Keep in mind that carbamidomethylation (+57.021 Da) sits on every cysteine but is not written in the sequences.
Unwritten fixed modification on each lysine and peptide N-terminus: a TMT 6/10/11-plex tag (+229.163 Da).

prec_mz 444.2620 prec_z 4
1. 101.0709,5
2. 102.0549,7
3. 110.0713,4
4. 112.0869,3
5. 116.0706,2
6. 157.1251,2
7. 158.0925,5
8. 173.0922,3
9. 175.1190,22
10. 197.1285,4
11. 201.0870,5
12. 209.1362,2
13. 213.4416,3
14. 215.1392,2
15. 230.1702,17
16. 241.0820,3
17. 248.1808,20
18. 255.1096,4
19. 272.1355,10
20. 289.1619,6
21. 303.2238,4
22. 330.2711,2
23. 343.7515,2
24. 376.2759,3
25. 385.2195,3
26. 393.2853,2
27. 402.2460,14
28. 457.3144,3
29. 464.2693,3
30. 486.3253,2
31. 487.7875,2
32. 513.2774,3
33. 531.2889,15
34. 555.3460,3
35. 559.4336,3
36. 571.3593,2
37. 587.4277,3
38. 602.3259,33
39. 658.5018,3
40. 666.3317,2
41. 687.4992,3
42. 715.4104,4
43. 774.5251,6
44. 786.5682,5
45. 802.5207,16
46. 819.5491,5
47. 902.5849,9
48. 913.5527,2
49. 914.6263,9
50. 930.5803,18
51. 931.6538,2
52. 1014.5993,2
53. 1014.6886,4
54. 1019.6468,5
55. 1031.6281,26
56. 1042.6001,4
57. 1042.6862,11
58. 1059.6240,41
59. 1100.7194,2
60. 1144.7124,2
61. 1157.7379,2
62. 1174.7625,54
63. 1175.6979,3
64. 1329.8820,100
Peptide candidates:
  NTKQEIAEINR, very high
Monoisotopic mass: 1773.0150 Da | Mass error: +2.2 ppm | Intensity explained: 47% | Bonds covered: 8 of 10 | Residues whose order the peaks leave open: N1-K3
Marked peaks: b5 at 1059.6240, y5 at 602.3259, a5 at 1031.6281, y1 at 175.1190, b4 at 930.5803, whole tag at 230.1702, b3 at 802.5207, y4 at 531.2889, y3 at 402.2460, y2-NH3 at 272.1355, a4 at 902.5849, Imm-E at 102.0549, a3 at 774.5251, y2 at 289.1619, y1-NH3 at 158.0925, Imm-Q at 101.0709, b5-NH3 at 1042.6001, y6 at 715.4104, y3-NH3 at 385.2195, y4-H2O at 513.2774, Imm-R-NH3 at 112.0869, b4-NH3 at 913.5527

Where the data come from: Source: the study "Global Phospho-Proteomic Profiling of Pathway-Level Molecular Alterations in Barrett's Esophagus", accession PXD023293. The material is from Homo sapiens. Conditions of this sample: material: esophageal biopsy; multiplexed: Barrett's esophagus, paired adjacent normal and non-Barrett's control biopsies. Proteolytic enzyme: trypsin. Instrument: Q Exactive HF-X. Note that fragments of known charge are reported as if singly charged.